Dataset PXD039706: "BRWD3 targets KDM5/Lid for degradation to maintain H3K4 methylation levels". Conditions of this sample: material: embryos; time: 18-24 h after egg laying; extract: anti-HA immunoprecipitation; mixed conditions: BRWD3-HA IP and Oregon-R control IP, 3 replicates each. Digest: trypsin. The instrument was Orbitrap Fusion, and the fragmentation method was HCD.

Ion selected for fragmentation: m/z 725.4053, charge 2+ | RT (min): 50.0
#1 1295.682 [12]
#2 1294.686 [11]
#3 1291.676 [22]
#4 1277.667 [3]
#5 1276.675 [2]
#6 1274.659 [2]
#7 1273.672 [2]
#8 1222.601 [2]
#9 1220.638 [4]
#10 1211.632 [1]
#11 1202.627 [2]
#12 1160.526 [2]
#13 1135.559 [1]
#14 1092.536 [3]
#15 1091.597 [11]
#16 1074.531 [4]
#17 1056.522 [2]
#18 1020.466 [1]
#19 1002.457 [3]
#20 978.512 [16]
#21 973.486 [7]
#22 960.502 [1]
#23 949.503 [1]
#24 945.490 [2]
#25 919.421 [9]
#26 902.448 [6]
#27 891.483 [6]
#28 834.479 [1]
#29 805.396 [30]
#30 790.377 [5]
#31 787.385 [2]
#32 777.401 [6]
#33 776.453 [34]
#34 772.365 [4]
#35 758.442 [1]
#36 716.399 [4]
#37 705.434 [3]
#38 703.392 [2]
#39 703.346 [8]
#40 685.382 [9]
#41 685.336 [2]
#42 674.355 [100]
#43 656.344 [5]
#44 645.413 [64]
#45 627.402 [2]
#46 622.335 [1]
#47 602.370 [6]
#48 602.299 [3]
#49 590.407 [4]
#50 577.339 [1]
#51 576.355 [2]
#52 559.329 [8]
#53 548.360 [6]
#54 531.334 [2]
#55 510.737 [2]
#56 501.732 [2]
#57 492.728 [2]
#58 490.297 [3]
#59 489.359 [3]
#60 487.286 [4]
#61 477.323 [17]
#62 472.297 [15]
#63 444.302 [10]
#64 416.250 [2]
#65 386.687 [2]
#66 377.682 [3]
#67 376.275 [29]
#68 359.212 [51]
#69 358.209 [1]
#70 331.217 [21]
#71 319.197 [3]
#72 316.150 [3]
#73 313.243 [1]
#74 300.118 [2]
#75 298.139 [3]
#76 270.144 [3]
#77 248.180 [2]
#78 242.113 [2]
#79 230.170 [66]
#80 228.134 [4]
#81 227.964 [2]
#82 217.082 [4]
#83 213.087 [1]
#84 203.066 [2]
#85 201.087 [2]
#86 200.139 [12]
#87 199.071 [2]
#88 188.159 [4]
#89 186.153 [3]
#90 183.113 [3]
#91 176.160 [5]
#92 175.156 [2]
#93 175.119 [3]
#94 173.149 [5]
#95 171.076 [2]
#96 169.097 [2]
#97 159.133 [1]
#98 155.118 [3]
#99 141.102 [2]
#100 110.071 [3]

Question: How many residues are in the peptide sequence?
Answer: It contains 9 residues.

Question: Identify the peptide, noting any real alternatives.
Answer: (tmt)-EISDMPATK(tmt), confident

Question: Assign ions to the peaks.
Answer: int(PA-28) 141.10; int(PA) 169.10; int(SD) 203.07; whole tag 230.17; int(PAT) 270.14; int(ISD-18) 298.14; int(ISD) 316.15; a(1) 331.22; b(1) 359.21; y(1) 376.28; a(2) 444.30; b(2) 472.30; y(2) 477.32; a(3) 531.33; y(3) 548.36; b(3) 559.33; y(4)-18 627.40; y(4) 645.41; b(4)-18 656.34; b(4) 674.36; parent-18^2 716.40; y(5)-18 758.44; y(5) 776.45; a(5) 777.40; b(5)-18 787.39; b(5) 805.40; y(6) 891.48; b(6) 902.45; a(7) 945.49; y(7)-18 960.50; b(7) 973.49; y(7) 978.51; b(8)-18 1056.52; b(8) 1074.53; y(8) 1091.60

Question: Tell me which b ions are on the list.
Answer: b1, b2, b3, b4, b5, b6, b7 and b8.